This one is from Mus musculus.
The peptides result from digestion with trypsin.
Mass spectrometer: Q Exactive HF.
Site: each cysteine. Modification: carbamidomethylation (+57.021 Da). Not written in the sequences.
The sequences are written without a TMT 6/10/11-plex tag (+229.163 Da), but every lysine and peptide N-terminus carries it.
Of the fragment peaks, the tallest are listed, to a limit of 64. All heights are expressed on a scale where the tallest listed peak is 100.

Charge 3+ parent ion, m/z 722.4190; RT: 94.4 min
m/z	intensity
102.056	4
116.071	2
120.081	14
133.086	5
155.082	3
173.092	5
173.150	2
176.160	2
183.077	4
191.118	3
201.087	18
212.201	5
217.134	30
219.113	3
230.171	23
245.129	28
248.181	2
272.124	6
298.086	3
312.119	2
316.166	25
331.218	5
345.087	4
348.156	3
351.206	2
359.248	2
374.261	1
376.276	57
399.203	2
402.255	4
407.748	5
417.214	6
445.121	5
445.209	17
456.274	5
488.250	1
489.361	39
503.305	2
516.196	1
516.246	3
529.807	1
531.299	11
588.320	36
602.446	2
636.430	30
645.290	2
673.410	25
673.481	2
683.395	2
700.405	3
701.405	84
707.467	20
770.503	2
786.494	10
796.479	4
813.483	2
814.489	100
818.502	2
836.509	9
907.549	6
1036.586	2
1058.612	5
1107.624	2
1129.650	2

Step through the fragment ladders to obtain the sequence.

Precursor at m/z 722.4190 and 3+, hence neutral mass 2164.235 Da.

y-ion series, C-terminus onward, starting at 19.018 (water plus a proton):
y1 376.276: +357.258 = K(+229.16)
y2 489.361: +113.085 = L/I
y3 636.430: +147.069 = F
y4 707.467: +71.037 = A
y5 836.509: +129.042 = E
y6 907.549: +71.040 = A
y7 1036.586: +129.037 = E
y8 1107.624: +71.038 = A
MH+ minus the last y ion: 1057.62 = residues left unassigned

Here is the b series, read from the N-terminus and starting from a proton (1.007):
b1 331.218: +330.211 = T with the terminal +229.16
b2 402.255: +71.037 = A
b3 531.299: +129.044 = E
b4 588.320: +57.021 = G
b5 701.405: +113.085 = L/I
b6 814.489: +113.084 = L/I
b8 1058.612: +244.123 = a gap, perhaps F + P, or L/I + M
b9 1129.650: +71.038 = A

What the steps support is TAEGLL[244.123 Da]AEAEAFLK; they leave the rest open. Read L as L or I.

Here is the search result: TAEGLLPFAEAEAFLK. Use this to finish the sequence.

The gap of 244.123 is PF, calculated 244.121.
The whole peptide comes to 2164.219 Da, against 2164.235 measured.

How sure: firm
Fragment annotation: 102.056 imm E; 120.081 imm F; 173.092 int. AE-CO; 183.077 int. AE-H2O; 191.118 int. FA-CO; 201.087 int. AE; 217.134 int. PF-CO; 219.113 int. FA; 230.171 whole tag; 245.129 int. PF; 272.124 int. AEA; 316.166 int. PFA; 331.218 b1; 348.156 int. FAE; 359.248 y1-NH3; 374.261 a2; 376.276 y1; 402.255 b2; 445.209 int. PFAE; 489.361 y2; 503.305 a3; 516.246 int. PFAEA; 531.299 b3; 588.320 b4; 636.430 y3; 645.290 int. PFAEAE; 673.410 a5; 683.395 b5-H2O; 701.405 b5; 707.467 y4; 786.494 a6; 796.479 b6-H2O; 814.489 b6; 818.502 y5-H2O; 836.509 y5; 907.549 y6; 1036.586 y7; 1058.612 b8; 1107.624 y8; 1129.650 b9